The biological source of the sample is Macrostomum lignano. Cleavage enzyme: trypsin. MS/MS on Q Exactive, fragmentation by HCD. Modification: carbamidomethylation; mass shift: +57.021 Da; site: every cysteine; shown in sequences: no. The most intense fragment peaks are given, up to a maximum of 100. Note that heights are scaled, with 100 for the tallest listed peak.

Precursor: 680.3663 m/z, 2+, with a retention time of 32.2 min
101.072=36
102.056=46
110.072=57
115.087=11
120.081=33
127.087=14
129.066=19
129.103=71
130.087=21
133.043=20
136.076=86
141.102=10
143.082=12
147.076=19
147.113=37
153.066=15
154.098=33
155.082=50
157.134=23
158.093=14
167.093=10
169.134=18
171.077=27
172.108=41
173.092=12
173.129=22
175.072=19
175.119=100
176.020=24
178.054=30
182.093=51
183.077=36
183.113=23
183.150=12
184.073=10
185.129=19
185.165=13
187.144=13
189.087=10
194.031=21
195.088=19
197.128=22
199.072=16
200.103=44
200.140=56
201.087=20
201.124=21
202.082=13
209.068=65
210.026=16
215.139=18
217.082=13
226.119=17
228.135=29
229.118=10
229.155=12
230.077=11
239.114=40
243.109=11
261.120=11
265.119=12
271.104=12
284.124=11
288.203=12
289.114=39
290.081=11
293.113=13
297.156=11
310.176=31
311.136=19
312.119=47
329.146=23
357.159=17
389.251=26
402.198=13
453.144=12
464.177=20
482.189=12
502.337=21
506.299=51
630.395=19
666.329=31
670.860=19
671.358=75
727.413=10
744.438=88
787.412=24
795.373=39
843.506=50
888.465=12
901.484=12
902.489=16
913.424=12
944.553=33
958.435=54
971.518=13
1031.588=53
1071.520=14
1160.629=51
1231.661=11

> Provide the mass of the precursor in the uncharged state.
1358.718 Da [(m/z − 1.00728) × 2].

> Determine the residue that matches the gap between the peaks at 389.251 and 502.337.
The gap comes to 113.086. The residue that fits is leucine or isoleucine (L/I), residue mass 113.084.

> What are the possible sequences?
{"QAESTVNQLTIR": "99%"}

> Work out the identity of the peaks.
a1 (101.072), immonium E (102.056), y1-NH3 (158.093), a2 (172.108), y1 (175.119), b2-H2O (182.093), b2-NH3 (183.077), b2 (200.103), y2 (288.203), b3-H2O (311.136), b3-NH3 (312.119), b3 (329.146), y3 (389.251), internal STVN (402.198), y4 (502.337), y5 (630.395), prec-H2O++ (671.358), y6-NH3 (727.413), y6 (744.438), y7 (843.506), y8 (944.553), y9 (1031.588), y10 (1160.629), y11 (1231.661)

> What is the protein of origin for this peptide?
Uncharacterized protein (BOX15_Mlig010720g2, A0A267EM05), residues 391 to 402 (not unique: other genes encoding it, 3).

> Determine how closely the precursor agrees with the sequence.
The deviation from the calculated m/z of 680.3650 is +2.0 ppm.